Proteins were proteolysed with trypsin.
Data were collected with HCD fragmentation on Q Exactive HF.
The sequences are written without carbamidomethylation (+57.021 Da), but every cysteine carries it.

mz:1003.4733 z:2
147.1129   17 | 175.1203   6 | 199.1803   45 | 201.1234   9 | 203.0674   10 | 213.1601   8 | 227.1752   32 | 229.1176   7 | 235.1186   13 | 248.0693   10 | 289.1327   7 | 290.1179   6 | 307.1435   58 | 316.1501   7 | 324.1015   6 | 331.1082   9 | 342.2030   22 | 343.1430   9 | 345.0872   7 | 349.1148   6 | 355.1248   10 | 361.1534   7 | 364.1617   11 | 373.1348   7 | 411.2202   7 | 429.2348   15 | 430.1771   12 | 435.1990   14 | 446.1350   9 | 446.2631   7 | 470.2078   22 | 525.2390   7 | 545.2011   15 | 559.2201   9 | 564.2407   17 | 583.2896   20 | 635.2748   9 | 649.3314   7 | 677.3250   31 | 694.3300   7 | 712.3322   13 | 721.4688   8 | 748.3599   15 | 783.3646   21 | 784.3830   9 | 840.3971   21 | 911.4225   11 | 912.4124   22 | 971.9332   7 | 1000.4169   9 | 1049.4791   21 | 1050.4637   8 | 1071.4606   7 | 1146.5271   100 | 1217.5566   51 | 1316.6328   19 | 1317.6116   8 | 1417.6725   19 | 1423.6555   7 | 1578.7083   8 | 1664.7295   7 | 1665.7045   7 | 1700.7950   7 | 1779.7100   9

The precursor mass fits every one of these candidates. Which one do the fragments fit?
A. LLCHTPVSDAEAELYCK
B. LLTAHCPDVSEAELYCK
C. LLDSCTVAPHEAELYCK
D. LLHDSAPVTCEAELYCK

C
Matching b and y ions: 9 for A, 9 for B, 18 for C and 9 for D.

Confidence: 0.99
Peaks accounted for:
ion	m/z
y1	147.1129
a2	199.1803
TV internal	201.1234
DS internal	203.0674
b2	227.1752
LD internal	229.1176
PH internal	235.1186
SC internal	248.0693
y2-H2O	289.1327
y2-NH3	290.1179
y2	307.1435
LDS internal	316.1501
YC internal	324.1015
SCT-H2O internal	331.1082
b3	342.2030
CTV-H2O internal	343.1430
SCT internal	349.1148
CTV internal	361.1534
PHE internal	364.1617
b4-H2O	411.2202
b4	429.2348
APHE internal	435.1990
y3	470.2078
y8++	525.2390
PHEAE internal	564.2407
y4	583.2896
PHEAEL internal	677.3250
y5-H2O	694.3300
y5	712.3322
y6	783.3646
y7	912.4124
y8	1049.4791
y9	1146.5271
y10	1217.5566
y11	1316.6328
y12	1417.6725
b13	1423.6555
y14	1664.7295